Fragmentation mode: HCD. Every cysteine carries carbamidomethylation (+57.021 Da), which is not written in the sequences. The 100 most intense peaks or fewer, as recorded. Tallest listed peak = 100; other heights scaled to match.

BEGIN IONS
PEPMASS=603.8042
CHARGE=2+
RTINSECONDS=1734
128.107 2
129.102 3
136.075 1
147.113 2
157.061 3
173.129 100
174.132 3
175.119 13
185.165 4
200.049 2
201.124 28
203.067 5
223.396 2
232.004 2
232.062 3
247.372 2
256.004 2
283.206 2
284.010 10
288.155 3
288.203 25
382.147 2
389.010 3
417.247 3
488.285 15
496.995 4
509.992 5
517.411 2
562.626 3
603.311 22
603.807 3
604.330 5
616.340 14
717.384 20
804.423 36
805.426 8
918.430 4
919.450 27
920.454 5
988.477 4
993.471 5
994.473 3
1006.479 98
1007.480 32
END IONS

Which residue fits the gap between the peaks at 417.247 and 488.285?
For a gap of 71.038, the match is alanine (A), with residue mass 71.037.

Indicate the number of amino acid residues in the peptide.
It contains 11 residues.

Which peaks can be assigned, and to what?
175.119 y1+, 288.203 y2+, 417.247 y3+, 488.285 y4+, 616.340 y5+, 717.384 y6+, 804.423 y7+, 919.450 y8+, 1006.479 y9+, 201.124 b2+, 288.155 b3+, 988.477 y9-H2O+, 173.129 a2+, 203.067 SN(deam) internal, 174.132 a2+ isotope, 805.426 y7+ isotope, 920.454 y8+ isotope, 1007.480 y9+ isotope

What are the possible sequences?
1. SLSN(deam)STQAELR, 99%

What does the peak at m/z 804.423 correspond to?
The ion y7+ gives the peak at m/z 804.423; it corresponds to the last 7 residues (STQAELR), charge 1+.

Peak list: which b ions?
b2 and b3.

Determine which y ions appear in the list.
y1, y2, y3, y4, y5, y6, y7, y8 and y9.